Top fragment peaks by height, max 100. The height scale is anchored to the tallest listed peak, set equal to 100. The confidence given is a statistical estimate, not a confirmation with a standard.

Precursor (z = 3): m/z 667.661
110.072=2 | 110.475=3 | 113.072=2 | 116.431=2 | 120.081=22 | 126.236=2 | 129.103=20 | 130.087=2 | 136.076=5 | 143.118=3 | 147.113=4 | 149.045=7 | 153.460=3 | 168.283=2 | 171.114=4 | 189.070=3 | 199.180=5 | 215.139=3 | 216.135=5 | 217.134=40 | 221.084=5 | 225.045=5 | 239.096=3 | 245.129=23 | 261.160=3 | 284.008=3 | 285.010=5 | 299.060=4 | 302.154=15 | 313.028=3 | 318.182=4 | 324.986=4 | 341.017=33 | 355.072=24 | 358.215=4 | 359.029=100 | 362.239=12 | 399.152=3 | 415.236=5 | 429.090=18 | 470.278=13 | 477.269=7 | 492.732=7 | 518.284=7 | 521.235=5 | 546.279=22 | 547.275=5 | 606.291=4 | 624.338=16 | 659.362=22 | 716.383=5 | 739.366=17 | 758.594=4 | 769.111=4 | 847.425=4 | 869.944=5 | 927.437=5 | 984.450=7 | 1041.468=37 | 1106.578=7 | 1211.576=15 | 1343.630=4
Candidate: PFLGMIMGLGGGMDFDSKK (0.99)
Modified residues: none
Molecular formula: C89H141N21O25S3
Monoisotopic mass: 1999.9570 Da
Protein's organism: Homo sapiens
Stretches of unproven order: P1-F2, G12-M13, S17-K18
Ions assigned: 120.081 [imm(F)]; 129.103 [y1-H2O]; 130.087 [y1-NH3]; 143.118 [int. LG-CO]; 147.113 [y1]; 171.114 [int. LG]; 189.070 [int. GM]; 216.135 [int. SK]; 217.134 [a2]; 245.129 [b2]; 261.160 [int. FL]; 302.154 [int. LGM]; 318.182 [int. FLG]; 358.215 [b3]; 362.239 [y3]; 415.236 [b4]; 477.269 [y4]; 492.732 [y9++]; 518.284 [a5]; 521.235 [y10++]; 546.279 [b5]; 606.291 [y12++]; 624.338 [y5]; 659.362 [b6]; 739.366 [y6]; 847.425 [b8]; 927.437 [y8]; 984.450 [y9]; 1041.468 [y10]; 1211.576 [y12]

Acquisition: The sample was prepared from Homo sapiens. Fragmentation used: HCD.